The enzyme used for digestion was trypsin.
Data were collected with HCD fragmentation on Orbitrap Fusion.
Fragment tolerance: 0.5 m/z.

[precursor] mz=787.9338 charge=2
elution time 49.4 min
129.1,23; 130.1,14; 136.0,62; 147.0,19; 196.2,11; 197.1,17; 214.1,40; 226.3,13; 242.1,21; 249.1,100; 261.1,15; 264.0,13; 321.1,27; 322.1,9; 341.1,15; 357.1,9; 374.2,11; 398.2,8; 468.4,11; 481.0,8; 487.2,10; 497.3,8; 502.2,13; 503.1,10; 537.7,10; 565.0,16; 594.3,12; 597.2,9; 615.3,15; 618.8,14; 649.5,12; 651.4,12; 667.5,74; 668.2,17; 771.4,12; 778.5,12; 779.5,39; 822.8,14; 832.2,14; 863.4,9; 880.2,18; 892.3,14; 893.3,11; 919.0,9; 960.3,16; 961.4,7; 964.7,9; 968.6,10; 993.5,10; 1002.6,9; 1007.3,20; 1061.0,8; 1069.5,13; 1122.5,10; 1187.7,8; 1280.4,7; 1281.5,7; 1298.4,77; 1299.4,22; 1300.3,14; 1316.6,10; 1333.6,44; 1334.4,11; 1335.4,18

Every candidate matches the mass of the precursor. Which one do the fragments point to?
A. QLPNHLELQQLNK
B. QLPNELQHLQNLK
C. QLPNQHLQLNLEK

(B)
Totals of matched b and y ions: 11 for A, 15 for B and 10 for C.

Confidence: 0.98
Interpreted peaks: 1298.4 b11-17, 667.5 y11^2, 1333.6 y11, 214.1 a2, 321.1 b3-18, 1299.4 b11-17 isotope, 242.1 b2 or y2-18, 147.0 y1, 960.3 b8, 615.3 y5, 618.8 y10^2, 502.2 y4, 1334.4 y11 isotope, 374.2 y3, 1122.5 y9, 993.5 y8, 357.1 y3-17, 497.3 y8^2, 961.4 b8 isotope